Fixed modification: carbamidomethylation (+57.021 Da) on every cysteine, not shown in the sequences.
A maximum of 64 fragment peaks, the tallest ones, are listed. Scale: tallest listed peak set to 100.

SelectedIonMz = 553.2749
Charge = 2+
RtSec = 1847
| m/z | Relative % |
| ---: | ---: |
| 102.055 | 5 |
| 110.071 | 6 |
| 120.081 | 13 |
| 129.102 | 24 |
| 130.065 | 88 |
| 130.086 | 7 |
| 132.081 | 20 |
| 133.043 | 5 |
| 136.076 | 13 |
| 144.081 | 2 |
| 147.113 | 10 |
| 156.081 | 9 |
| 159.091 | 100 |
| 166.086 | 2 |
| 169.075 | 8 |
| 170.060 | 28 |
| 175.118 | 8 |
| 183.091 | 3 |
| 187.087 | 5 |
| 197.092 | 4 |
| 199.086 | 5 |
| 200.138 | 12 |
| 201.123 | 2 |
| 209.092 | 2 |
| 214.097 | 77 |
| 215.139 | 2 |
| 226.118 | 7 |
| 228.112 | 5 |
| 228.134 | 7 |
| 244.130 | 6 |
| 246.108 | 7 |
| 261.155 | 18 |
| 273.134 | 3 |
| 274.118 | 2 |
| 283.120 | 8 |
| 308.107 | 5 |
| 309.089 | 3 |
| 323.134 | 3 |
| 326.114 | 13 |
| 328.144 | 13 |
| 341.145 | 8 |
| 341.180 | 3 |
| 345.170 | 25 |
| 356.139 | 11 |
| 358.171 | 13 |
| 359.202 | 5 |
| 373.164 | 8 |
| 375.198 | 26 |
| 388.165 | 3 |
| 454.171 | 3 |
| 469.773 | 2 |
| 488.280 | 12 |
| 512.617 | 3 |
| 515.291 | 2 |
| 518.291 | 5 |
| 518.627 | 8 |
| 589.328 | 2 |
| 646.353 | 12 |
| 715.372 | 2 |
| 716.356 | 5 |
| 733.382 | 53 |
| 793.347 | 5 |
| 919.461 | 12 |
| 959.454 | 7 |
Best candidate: WWSGTLNNK - near certain
Formula: C51H72N14O14; Precursor mass error: +0.0 ppm; Matched intensity: 43%; Cleavages seen: 8 of 8; Measured neutral mass: 1104.535 Da
Peak assignments:
129.10  y1-H2O+
130.09  y1-NH3+
147.11  y1+
159.09  W immonium
244.13  y2-NH3+
246.11  int SGT
261.16  y2+
345.17  a2+
358.17  y3-NH3+
373.16  b2+
375.20  y3+
488.28  y4+
589.33  y5+
646.35  y6+
715.37  y7-H2O+
716.36  y7-NH3+
733.38  y7+
919.46  y8+

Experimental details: Taxonomy: Homo sapiens. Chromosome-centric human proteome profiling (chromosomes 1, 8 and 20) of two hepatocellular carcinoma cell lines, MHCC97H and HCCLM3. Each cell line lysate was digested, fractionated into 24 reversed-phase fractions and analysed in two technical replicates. Conditions of this sample: run type: fraction series; strain: MHCC97H; material: cells; health: hepatocellular carcinoma; method: Q Exactive, data-dependent LC-MS/MS. Dissociation method: HCD.